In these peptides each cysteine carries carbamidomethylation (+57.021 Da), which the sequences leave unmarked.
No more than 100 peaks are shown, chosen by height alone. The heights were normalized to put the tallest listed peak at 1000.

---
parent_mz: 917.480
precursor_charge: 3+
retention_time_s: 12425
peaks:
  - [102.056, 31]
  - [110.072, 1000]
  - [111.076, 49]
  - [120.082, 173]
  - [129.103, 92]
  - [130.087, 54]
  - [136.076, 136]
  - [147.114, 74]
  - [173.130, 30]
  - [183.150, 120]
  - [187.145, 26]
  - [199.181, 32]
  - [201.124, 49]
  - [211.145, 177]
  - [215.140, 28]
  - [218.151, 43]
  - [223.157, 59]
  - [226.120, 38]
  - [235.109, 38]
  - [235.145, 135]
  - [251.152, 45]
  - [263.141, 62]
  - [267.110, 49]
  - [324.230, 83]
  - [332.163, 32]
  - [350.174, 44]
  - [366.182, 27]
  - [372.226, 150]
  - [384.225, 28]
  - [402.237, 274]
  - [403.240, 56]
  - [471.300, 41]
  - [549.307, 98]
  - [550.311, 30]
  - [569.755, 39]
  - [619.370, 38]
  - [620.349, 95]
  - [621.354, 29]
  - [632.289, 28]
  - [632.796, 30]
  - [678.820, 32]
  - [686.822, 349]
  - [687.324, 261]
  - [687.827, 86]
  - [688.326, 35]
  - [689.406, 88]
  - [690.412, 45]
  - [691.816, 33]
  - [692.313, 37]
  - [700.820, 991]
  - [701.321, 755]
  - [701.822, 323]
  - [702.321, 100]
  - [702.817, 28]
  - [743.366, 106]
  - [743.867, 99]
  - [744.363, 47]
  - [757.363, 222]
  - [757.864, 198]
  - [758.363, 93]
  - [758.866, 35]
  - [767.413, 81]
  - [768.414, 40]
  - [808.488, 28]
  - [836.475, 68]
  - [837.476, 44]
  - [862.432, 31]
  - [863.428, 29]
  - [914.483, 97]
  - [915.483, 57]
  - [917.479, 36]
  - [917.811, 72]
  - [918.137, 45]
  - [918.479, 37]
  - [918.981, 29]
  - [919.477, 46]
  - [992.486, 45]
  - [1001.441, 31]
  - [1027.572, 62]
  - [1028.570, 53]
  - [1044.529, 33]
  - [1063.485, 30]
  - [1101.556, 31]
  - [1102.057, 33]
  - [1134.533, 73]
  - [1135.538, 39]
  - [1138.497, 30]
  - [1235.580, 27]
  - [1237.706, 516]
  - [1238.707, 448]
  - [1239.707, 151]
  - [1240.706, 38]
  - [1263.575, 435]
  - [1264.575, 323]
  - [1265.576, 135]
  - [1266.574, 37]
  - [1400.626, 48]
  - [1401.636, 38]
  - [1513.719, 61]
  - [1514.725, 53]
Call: YVSMPREEAAEHIPLLFFAFPSAK (secure, 99%)
Elemental formula: C130H192N30O34S; Calculated monoisotopic mass: 2749.3938 Da; Taxon: Homo sapiens; Order not fixed by the main ion series: Y1-V2, M4-A9, P14-L15, P21-S22
Matched peaks: imm E at 102.056; imm H at 110.072; imm H+i at 111.076; imm F at 120.082; y1-H2O at 129.103; y1-NH3 at 130.087; imm Y at 136.076; y1 at 147.114; internal IP-CO at 183.150; y2-NH3 at 201.124; internal IP at 211.145; y2 at 218.151; internal HI-CO at 223.157; a2 at 235.145; internal HI at 251.152; b2 at 263.141; internal EH at 267.110; internal IPL at 324.230; b3-H2O at 332.163; b3 at 350.174; internal FFA at 366.182; y4-H2O at 384.225; y4 at 402.237; y4+i at 403.240; internal PLLF at 471.300; y5 at 549.307; y5+i at 550.311; y6 at 620.349; y6+i at 621.354; b11(2+) at 632.289; b11(2+)+i at 632.796; internal PLLFFA at 689.406; internal PLLFFA+i at 690.412; b12-H2O(2+) at 691.816; b12-NH3(2+) at 692.313; b12(2+) at 700.820; b12(2+)+i at 701.321; b12(2+)+2i at 701.822; b12(2+)+3i at 702.321; b13(2+) at 757.363; b13(2+)+i at 757.864; b13(2+)+2i at 758.363; b13(2+)+3i at 758.866; y7 at 767.413; y7+i at 768.414; b15(2+) at 862.432; y8 at 914.483; y8+i at 915.483; parent(3+) at 917.479; parent(3+)+i at 917.811; parent(3+)+2i at 918.137; parent(3+)+3i at 918.479; y9 at 1027.572; y9+i at 1028.570; b9 at 1063.485; b19(2+) at 1101.556; b19(2+)+i at 1102.057; b10 at 1134.533; b10+i at 1135.538; a11 at 1235.580; y11 at 1237.706; y11+i at 1238.707; y11+2i at 1239.707; y11+3i at 1240.706; b11 at 1263.575; b11+i at 1264.575; b11+2i at 1265.576; b11+3i at 1266.574; b12 at 1400.626; b12+i at 1401.636; b13 at 1513.719; b13+i at 1514.725

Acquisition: Species sampled: Homo sapiens. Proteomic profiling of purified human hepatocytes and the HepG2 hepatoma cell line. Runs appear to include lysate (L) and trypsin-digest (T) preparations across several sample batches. Experimental condition: method: Q Exactive, LC-MS/MS. Peptides were produced with trypsin as the protease. MS/MS fragmentation: HCD.